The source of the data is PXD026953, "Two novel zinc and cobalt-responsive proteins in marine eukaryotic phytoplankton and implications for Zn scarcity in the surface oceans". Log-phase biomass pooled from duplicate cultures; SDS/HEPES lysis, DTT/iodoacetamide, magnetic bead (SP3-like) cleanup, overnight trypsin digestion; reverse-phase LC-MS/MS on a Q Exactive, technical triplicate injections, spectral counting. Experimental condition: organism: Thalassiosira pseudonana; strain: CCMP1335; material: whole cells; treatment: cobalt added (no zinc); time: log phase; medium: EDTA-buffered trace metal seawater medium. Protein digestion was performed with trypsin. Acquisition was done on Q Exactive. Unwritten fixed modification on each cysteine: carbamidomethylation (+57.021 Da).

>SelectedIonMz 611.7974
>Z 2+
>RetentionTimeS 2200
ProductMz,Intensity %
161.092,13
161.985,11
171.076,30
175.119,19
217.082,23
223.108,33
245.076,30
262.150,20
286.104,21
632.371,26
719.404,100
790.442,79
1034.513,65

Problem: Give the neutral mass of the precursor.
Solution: The calculation (m/z − 1.00728) × 2 returns 1221.580 Da.

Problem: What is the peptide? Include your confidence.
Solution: STDEASSALVSR
Confidence in the match: 0.99
Close rivals: none

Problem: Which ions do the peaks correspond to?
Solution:
mz,ion
175.12,y1
262.15,y2
632.37,y6
719.40,y7
790.44,y8
1034.51,y10
171.08,b2-18
286.10,b3-18
161.09,a2
217.08,TD internal
245.08,DE internal